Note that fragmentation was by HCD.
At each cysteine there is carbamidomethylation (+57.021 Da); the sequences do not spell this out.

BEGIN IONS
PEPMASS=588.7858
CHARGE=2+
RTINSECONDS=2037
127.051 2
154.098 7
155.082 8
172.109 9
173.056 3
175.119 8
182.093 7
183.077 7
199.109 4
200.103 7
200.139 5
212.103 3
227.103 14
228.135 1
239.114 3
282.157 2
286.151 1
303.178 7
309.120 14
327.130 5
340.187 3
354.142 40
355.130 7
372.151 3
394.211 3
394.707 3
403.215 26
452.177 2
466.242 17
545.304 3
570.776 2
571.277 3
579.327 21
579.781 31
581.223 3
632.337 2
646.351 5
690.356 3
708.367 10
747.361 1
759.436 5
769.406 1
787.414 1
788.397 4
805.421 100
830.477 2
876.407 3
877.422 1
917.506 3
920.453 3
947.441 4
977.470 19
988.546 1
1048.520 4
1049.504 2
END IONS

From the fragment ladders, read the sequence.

The 2+ precursor at m/z 588.7858 corresponds to a neutral mass of 1175.557 Da.

y series, read from the C-terminus, starting from water plus a proton (19.018):
y1 175.119: +156.101 = R
y2 303.178: +128.059 = Q
y3 466.242: +163.064 = Y
y4 579.327: +113.085 = L/I
y5 708.367: +129.040 = E
y6 805.421: +97.054 = P
y7 920.453: +115.032 = D
y8 977.470: +57.017 = G
Delta mass, final y ion to intact peptide (MH+): 199.09 = a gap that fits A + Q (order open)

b ladder (N-terminus first), start = proton (1.007):
b2 200.103: +199.096 = a gap that fits A + Q (order open)
b4 372.151: +172.048 = a gap that fits D + G (order open)

Partial sequence: [199.096 Da]GDPELYQR. Mass does not tell L from I, so L stands for either.

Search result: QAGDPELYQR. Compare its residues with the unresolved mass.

199.096 Da is QA, whose residues add up to 199.096.
The whole peptide comes to 1175.557 Da, against 1175.557 measured.

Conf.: secure
Assignments: 172.109 = a_2 | 173.056 = internal GD | 175.119 = y_1 | 182.093 = b_2-18 | 183.077 = b_2-17 | 199.109 = internal PE-28 | 200.103 = b_2 | 227.103 = internal PE | 239.114 = b_3-18 | 286.151 = y_2-17 | 303.178 = y_2 | 340.187 = internal PEL | 354.142 = b_4-18 | 355.130 = b_4-17 | 372.151 = b_4 | 394.211 = y_6-18(2+) | 403.215 = y_6(2+) | 452.177 = b_5-17 | 466.242 = y_3 | 579.327 = y_4 | 579.781 = p-18(2+) | 581.223 = b_6-17 | 690.356 = y_5-18 | 708.367 = y_5 | 787.414 = y_6-18 | 788.397 = y_6-17 | 805.421 = y_6 | 920.453 = y_7 | 977.470 = y_8